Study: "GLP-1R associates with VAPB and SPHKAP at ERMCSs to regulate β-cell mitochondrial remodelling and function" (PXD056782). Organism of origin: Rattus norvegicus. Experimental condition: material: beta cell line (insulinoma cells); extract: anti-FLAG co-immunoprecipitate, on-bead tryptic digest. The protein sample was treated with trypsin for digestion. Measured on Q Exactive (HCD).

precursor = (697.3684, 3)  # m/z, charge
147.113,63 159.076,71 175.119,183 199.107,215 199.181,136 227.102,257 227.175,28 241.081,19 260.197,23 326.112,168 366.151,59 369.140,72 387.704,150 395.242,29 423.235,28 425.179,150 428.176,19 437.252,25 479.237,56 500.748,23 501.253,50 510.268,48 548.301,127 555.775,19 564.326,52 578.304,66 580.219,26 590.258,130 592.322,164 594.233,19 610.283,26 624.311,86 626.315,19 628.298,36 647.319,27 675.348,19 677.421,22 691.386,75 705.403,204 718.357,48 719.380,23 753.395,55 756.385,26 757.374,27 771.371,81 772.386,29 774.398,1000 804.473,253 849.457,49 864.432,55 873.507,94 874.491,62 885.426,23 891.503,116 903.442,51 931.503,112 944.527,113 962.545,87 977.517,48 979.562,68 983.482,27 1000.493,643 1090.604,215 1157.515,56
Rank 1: IINNHLVSAQPEPESNSLK
Confidence: 99%
Modified residues: none; Error: +1.4 ppm; Cleavages seen: 12 of 18; From protein: MORC family CW-type zinc finger 3 (Morc3, A0A096MIX0); Residues the ladder does not order: N3-H5, P13-E14, S15-S17
Fragment assignments: y1 = 147.11, internal SA = 159.08, internal PE-CO = 199.11, a2 = 199.18, internal PE = 227.10, b2 = 227.18, y2 = 260.20, internal NNH = 366.15, y7++ = 387.70, internal PESN = 428.18, b4-H2O = 437.25, internal INNH = 479.24, y9++ = 500.75, y5 = 548.30, y10-H2O++ = 555.78, a5 = 564.33, b5 = 592.32, internal PESNSL = 628.30, b6 = 705.40, y7-H2O = 756.39, y7-NH3 = 757.37, y7 = 774.40, b7 = 804.47, y8-H2O = 885.43, b8 = 891.50, y8 = 903.44, b9-H2O = 944.53, b9 = 962.55, y9 = 1000.49, b10 = 1090.60